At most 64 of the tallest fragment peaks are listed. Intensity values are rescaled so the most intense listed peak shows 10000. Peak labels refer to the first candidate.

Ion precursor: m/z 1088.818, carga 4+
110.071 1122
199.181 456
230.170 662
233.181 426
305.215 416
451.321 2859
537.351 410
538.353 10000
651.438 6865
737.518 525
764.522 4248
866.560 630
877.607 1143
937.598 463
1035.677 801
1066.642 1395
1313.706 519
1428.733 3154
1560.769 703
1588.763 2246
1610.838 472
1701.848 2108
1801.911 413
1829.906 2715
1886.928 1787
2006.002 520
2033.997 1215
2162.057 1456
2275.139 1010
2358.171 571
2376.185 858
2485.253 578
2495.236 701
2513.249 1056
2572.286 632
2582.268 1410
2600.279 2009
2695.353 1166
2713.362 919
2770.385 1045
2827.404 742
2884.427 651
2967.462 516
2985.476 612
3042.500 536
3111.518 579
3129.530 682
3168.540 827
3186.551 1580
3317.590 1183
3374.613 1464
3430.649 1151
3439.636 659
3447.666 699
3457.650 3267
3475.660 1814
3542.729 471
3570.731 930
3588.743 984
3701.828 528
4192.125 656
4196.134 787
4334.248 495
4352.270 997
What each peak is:
| m/z | ion |
|---|---|
| 451.321 | y1 |
| 538.353 | y2 |
| 651.438 | y3 |
| 764.522 | y4 |
| 877.607 | y5 |
| 1035.677 | y7 |
| 737.518 | b1 |
| 866.560 | b2 |
| 937.598 | b3 |
| 1066.642 | b4 |
| 1313.706 | b6 |
| 1428.733 | b7 |
| 1588.763 | b8 |
| 1701.848 | b9 |
| 1829.906 | b10 |
| 1886.928 | b11 |
| 2033.997 | b12 |
| 2162.057 | b13 |
| 2275.139 | b14 |
| 2376.185 | b15 |
| 2513.249 | b16 |
| 2600.279 | b17 |
| 2713.362 | b18 |
| 2770.385 | b19 |
| 2827.404 | b20 |
| 2884.427 | b21 |
| 2985.476 | b22 |
| 3042.500 | b23 |
| 3129.530 | b24 |
| 3186.551 | b25 |
| 3317.590 | b26 |
| 3374.613 | b27 |
| 3475.660 | b28 |
| 3588.743 | b29 |
| 3701.828 | b30 |
| 2358.171 | b15-H2O |
| 2495.236 | b16-H2O |
| 2582.268 | b17-H2O |
| 2695.353 | b18-H2O |
| 2967.462 | b22-H2O |
| 3111.518 | b24-H2O |
| 3168.540 | b25-H2O |
| 3457.650 | b28-H2O |
| 3570.731 | b29-H2O |
| 1560.769 | a8 |
| 1801.911 | a10 |
| 2006.002 | a12 |
| 2485.253 | a16 |
| 2572.286 | a17 |
| 3447.666 | a28 |
| 4352.270 | parent |
| 110.071 | imm H |
| 305.215 | tag ion |
Possible sequences:
#1 [+304.2071]-K[+304.2071]EAESC[+57.0215]DC[+57.0215]LQGFQLTHSLGGGTGSGMGTLLISK[+304.2071] 0.99
Modified residues: a TMTpro tag on the N-terminus, a TMTpro tag on K1, carbamidomethylation on C6, carbamidomethylation on C8 and a TMTpro tag on K33; Calculated monoisotopic mass: 4351.2432 Da; Explained intensity: 92%; Observed mass: 4351.243 Da; Residues the ladder does not order: S5-C6

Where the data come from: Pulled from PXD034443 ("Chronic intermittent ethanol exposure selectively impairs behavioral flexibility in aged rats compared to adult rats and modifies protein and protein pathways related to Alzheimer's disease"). The sample is from Rattus norvegicus. Sample details: material: hippocampus; time: young adult (8 weeks old at start); tmt mix: ethanol gavage and water gavage rats; fraction: 10. For digestion, trypsin was used. The experiment used Q Exactive HF as its mass spectrometer.